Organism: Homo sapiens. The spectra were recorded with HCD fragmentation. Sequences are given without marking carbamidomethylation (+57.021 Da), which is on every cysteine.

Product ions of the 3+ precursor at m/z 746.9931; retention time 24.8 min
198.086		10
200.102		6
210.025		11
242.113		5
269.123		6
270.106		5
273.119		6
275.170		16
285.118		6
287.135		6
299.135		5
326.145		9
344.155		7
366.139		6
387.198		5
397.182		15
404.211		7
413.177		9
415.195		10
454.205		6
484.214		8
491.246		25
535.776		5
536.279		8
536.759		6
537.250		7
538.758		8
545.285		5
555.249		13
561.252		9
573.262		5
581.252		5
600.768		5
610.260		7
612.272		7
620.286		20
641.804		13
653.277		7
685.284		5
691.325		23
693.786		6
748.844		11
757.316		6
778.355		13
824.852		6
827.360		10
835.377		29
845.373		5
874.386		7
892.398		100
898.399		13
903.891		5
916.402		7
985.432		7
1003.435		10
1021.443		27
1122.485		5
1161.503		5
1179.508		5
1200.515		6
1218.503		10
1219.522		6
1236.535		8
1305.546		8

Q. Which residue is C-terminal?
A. Lysine, i.e. K.

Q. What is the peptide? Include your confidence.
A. AAGSGAGTGGGTASGGTEGGSAESEGAK
P(correct): 99%

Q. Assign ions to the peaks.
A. 200.102 = b3; 269.123 = b4-H2O; 273.119 = int AGSG; 275.170 = y3; 287.135 = b4; 326.145 = b5-H2O; 344.155 = b5; 387.198 = a6; 397.182 = b6-H2O; 404.211 = y4; 415.195 = b6; 454.205 = b7-H2O; 491.246 = y5; 555.249 = b8-H2O; 573.262 = b8; 581.252 = y13-H2O++; 610.260 = y14-NH3++; 612.272 = b9-H2O; 620.286 = y6; 653.277 = y15-H2O++; 691.325 = y7; 778.355 = y8; 824.852 = y20-H2O++; 827.360 = b12-H2O; 835.377 = y9; 845.373 = b12; 874.386 = y10-H2O; 892.398 = y10; 898.399 = b13-H2O; 903.891 = y22-H2O++; 916.402 = b13; 985.432 = b14-H2O; 1003.435 = b14; 1021.443 = y11; 1122.485 = y12; 1161.503 = y13-H2O; 1179.508 = y13; 1200.515 = b17-H2O; 1236.535 = y14; 1305.546 = y15-H2O

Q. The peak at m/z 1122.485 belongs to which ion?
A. m/z 1122.485 corresponds to y12, i.e. the last 12 residues (TEGGSAESEGAK), charge 1+.